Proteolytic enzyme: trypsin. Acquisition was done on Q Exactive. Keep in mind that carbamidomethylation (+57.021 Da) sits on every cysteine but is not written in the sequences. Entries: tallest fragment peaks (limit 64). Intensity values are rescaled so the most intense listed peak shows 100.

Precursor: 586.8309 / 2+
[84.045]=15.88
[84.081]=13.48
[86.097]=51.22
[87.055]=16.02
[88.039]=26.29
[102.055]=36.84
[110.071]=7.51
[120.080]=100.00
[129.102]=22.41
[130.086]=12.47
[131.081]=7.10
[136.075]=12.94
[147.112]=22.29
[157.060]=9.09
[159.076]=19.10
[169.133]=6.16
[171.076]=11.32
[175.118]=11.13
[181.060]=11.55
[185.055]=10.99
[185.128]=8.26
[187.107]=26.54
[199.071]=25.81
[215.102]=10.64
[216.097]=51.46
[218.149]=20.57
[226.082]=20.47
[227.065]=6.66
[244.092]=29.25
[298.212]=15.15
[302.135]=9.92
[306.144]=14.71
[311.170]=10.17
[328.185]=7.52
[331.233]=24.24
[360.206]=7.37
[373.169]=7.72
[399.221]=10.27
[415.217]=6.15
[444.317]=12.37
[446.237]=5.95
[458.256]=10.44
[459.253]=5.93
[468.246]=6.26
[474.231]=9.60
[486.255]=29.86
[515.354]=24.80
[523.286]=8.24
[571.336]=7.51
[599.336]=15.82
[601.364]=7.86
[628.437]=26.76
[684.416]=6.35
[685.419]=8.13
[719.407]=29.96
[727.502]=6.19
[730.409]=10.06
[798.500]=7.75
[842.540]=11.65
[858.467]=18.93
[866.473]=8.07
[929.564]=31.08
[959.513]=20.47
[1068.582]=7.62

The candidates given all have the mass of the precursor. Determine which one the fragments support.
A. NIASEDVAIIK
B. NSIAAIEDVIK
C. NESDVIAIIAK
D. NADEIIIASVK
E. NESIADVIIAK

C, i.e. NESDVIAIIAK.

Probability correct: 99%
Peak annotations: 84.05 (imm E-18); 84.08 (imm K-17); 86.10 (imm L/I); 87.06 (a1); 88.04 (imm D); 102.06 (imm E); 129.10 (y1-18); 130.09 (y1-17); 147.11 (y1); 216.10 (a2); 218.15 (y2); 226.08 (b2-18); 227.07 (b2-17); 244.09 (b2); 298.21 (IAI internal); 302.14 (SDV internal); 328.19 (DVI internal); 331.23 (y3); 399.22 (DVIA internal); 415.22 (SDVI internal); 444.32 (y4); 515.35 (y5); 628.44 (y6); 727.50 (y7); 842.54 (y8); 929.56 (y9)